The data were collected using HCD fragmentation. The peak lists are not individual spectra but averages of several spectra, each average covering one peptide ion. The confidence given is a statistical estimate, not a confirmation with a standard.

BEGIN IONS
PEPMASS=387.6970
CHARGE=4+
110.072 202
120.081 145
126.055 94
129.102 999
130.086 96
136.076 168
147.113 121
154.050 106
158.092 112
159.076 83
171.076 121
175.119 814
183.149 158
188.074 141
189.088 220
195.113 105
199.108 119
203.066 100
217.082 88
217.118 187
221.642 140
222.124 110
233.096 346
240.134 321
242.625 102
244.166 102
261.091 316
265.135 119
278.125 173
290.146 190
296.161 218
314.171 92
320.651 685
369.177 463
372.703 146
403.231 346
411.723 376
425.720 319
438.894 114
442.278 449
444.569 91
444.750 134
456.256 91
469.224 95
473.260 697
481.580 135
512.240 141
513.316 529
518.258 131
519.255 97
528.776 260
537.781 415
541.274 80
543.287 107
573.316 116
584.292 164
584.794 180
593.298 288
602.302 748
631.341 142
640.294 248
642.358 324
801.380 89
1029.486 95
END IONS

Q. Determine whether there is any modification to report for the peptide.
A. Modifications to report: none.

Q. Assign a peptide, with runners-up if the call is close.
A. SEKEEGTRLDLDR
Match confidence: 0.99

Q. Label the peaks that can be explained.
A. 158.09 y(1)-NH3, 175.12 y(1), 189.09 a(2), 217.08 b(2), 290.15 y(2), 403.23 y(3), 444.57 y(11)^3+, 444.75 y(7)^2+, 473.26 y(8)^2+, 518.26 y(4), 528.78 y(9)-H2O^2+, 537.78 y(9)^2+, 593.30 y(10)-H2O^2+, 602.30 y(10)^2+, 631.34 y(5)